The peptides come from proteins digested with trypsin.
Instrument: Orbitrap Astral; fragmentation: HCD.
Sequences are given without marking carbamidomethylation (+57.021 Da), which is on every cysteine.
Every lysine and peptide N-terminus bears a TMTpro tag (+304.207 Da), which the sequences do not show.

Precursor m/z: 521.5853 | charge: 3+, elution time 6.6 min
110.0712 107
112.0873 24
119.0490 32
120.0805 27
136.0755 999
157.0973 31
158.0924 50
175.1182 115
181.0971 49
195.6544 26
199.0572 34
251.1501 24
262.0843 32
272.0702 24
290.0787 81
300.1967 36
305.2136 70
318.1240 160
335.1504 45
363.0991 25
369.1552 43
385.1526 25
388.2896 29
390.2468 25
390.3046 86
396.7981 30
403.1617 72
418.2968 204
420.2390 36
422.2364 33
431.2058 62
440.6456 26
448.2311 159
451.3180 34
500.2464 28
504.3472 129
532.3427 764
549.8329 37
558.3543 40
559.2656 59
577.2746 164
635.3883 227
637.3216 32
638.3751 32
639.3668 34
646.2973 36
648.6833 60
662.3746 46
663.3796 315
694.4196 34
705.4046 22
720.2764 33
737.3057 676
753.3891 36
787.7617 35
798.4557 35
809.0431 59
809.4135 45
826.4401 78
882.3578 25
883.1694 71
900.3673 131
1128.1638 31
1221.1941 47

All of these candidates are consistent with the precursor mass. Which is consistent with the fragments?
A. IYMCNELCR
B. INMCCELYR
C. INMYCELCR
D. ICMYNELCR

INMYCELCR, labeled C. How many b and y ions does each candidate match? 5 for A, 5 for B, 11 for C and 5 for D.

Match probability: 99%
Annotated peaks: [(112.0873, "immonium R-NH3"), (136.0755, "immonium Y"), (158.0924, "y1-NH3"), (175.1182, "y1"), (262.0843, "internal-CE-CO"), (272.0702, "internal-CE-H2O"), (290.0787, "internal-CE"), (305.2136, "tag ion"), (318.1240, "y2-NH3"), (335.1504, "y2"), (369.1552, "y5 2+"), (385.1526, "internal-CEL-H2O"), (390.3046, "a1"), (403.1617, "internal-CEL"), (418.2968, "b1"), (431.2058, "y3-NH3"), (448.2311, "y3"), (504.3472, "a2"), (532.3427, "b2"), (559.2656, "y4-H2O"), (577.2746, "y4"), (635.3883, "a3"), (663.3796, "b3"), (720.2764, "y5-NH3"), (737.3057, "y5"), (809.4135, "b4-NH3"), (826.4401, "b4"), (882.3578, "y6-H2O"), (900.3673, "y6")]